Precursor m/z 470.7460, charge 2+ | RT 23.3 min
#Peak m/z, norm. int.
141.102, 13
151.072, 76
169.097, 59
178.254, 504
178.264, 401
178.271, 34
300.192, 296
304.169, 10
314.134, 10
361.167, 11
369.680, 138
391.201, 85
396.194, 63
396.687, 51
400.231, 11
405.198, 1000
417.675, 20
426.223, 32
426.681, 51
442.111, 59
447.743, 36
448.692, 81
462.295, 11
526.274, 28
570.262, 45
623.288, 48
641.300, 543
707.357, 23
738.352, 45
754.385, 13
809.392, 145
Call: APRNSDPAL, near certain, 99%
Mods: none
Monoisotopic mass: 939.4774 Da
Matched intensity: 64%
Protein match: ProSAAS (PCSK1N, Q9UHG2)
Taxon: Homo sapiens
Precursor neutral mass: 939.477 Da
Residues whose order the peaks leave open: A1-P2, R3-S5
Peak identities:
mz,ion
141.102,a2
169.097,b2
300.192,y3
361.167,b7-NH3(2+)
369.680,b7(2+)
396.194,b8-H2O(2+)
396.687,b8-NH3(2+)
405.198,b8(2+)
426.223,y8-H2O(2+)
526.274,b5
570.262,internal-PRNSD
623.288,b6-H2O
641.300,b6
738.352,b7
754.385,y7-H2O
809.392,b8

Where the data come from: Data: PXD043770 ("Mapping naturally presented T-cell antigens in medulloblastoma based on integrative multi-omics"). Sample species: Homo sapiens. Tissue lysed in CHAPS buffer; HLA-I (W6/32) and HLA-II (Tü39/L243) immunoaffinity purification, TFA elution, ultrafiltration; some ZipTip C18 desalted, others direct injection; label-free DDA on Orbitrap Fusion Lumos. The sample: material: brain tumor tissue; clinical group: medulloblastoma; extract: HLA class I immunoprecipitation (W6/32). Data were acquired on peptides that had not been treated with a protease. Tandem mass spectra were obtained on Orbitrap Fusion Lumos by means of CID fragmentation.